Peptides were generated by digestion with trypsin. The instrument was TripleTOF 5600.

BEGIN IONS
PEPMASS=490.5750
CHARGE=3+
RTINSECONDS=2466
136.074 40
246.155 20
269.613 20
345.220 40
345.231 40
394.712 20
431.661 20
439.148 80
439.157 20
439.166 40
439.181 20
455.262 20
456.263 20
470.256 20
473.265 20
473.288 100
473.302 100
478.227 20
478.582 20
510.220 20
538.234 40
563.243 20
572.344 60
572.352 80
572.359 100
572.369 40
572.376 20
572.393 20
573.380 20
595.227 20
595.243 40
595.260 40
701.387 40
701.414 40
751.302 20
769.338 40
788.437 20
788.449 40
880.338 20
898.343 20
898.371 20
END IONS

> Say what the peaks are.
y2 +AR (246.155), y3 +V (345.220), y4 +Q (473.288), y5 +V (572.352), y6 +E (701.387), y7 +S (788.437), y7++ (394.712), b4 (439.157), b5 +V (538.234), b5++ (269.613), b6 +G (595.243), b9 +SSE (898.343), b11++ +VQ (563.243), y4-NH3 (456.263), b8-H2O (751.302), b9-H2O (880.338)

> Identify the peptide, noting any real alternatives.
HDADVGSSEVQVAR
Probability: 99%

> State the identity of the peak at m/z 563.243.
Assignment for m/z 563.243: b11++, i.e. the first 11 residues (HDADVGSSEVQ), charge 2+.

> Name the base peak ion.
m/z 473.288 = y4; the last 4 residues (QVAR), charge 1+.